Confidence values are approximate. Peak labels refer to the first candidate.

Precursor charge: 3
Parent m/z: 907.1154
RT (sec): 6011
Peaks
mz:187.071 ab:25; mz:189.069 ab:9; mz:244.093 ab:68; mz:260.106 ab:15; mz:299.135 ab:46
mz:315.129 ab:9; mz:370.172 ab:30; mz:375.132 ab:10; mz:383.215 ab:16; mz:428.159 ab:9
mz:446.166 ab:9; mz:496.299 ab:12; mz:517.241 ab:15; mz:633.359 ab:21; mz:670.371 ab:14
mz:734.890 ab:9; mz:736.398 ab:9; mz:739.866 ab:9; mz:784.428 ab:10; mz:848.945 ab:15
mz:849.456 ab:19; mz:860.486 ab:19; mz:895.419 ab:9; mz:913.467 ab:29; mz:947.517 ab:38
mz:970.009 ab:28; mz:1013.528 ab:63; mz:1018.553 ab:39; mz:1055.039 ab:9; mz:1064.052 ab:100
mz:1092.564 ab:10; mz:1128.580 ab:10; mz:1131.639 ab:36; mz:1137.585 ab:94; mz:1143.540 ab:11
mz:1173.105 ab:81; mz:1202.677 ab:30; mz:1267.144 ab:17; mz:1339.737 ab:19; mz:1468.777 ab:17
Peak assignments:
m/z 383.22: y3
m/z 496.30: y4
m/z 633.36: y5
m/z 860.49: y8
m/z 947.52: y9
m/z 1018.55: y10
m/z 1131.64: y11
m/z 1202.68: y12
m/z 1339.74: y13
m/z 670.37: y13(2+)
m/z 1468.78: y14
m/z 734.89: y14(2+)
m/z 784.43: y15(2+)
m/z 848.95: y16(2+)
m/z 913.47: y17(2+)
m/z 970.01: y18(2+)
m/z 1013.53: y19(2+)
m/z 1064.05: y20(2+)
m/z 1137.59: y21(2+)
m/z 1173.11: y22(2+)
m/z 1267.14: y24(2+)
m/z 187.07: b2
m/z 244.09: b3
m/z 375.13: b4
m/z 446.17: b5
m/z 1055.04: y20-18(2+)
m/z 1128.58: y21-18(2+)
m/z 428.16: b5-18
m/z 189.07: internal-GM
m/z 260.11: internal-GMA
Top candidate: GEGMAFTSLEEVEHALASGAVHLHAR
Estimated confidence: near certain
Alternatives: none in contention
Modifications: none | Mass error: +2.2 ppm | Explained intensity: 84% | Bonds covered: 20 of 25 | Source protein: DNA-directed RNA polymerase subunit beta' (rpoC, A1B017) | Position in protein: 525-550 | Species: Paracoccus denitrificans | Measured neutral mass: 2718.324 Da | Order not fixed by the main ion series: G1-E2, G19-V21, H24-R26

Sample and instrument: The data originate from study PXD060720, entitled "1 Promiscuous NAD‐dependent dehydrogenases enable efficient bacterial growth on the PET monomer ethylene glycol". The sample was prepared from Paracoccus denitrificans SD1. Proteins were cut into peptides with trypsin. Tandem mass spectra were obtained on Orbitrap Exploris 480 by means of HCD fragmentation.